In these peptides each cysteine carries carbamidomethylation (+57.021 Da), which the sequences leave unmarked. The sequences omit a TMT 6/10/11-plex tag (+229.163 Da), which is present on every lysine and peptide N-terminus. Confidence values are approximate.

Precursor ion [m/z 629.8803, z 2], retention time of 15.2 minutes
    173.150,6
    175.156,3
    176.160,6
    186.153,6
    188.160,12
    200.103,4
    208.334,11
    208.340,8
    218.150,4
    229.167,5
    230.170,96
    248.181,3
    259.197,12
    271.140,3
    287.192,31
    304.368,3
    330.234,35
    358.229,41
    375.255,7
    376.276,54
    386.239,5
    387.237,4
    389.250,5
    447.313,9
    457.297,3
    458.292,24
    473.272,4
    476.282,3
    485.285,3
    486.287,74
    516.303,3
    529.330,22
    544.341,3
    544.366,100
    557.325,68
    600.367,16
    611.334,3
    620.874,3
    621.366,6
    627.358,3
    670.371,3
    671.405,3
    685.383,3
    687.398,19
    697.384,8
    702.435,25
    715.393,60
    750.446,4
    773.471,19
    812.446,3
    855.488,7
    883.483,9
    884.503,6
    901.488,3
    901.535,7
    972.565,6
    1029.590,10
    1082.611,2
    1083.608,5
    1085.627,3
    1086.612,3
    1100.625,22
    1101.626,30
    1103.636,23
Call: GAQAASPAK
Assignment confidence: near certain
Modified residues: only the fixed ones; Chemical formula: C49[13C]8H97N13[15N]2O16; Theoretical neutral mass: 1257.7447 Da; Mass error: +1.1 ppm; Share of listed intensity explained: 76%; Bonds covered: 7 of 8; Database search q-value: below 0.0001; Protein match: Tyrosine-protein phosphatase non-receptor type 1 (PTPN1, P18031); Taxon: Homo sapiens
Fragment ions: y_1 376.28; y_2 447.31; y_3 544.37; y_5 702.44; y_6 773.47; y_6++ 387.24; y_7 901.54; y_8 972.57; b_1 287.19; b_2 358.23; b_3 486.29; b_4 557.33; b_6 715.39; b_7 812.45; b_8 883.48; y_7-NH3 884.50; b_5-NH3 611.33; b_6-H2O 697.38; a_1 259.20; a_2 330.23; a_3 458.29; a_4 529.33; a_6 687.40; a_8 855.49; parent-H2O++ 620.87; parent-NH3++ 621.37; internal AQ 200.10; internal AQA 271.14; tag ion 230.17

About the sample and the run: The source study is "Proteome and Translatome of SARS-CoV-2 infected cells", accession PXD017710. Species: Homo sapiens. Sample details: run type: fraction series; material: cells; fraction: 4. The peptides come from proteins digested with trypsin. MS2 spectra: HCD, acquired on Q Exactive HF.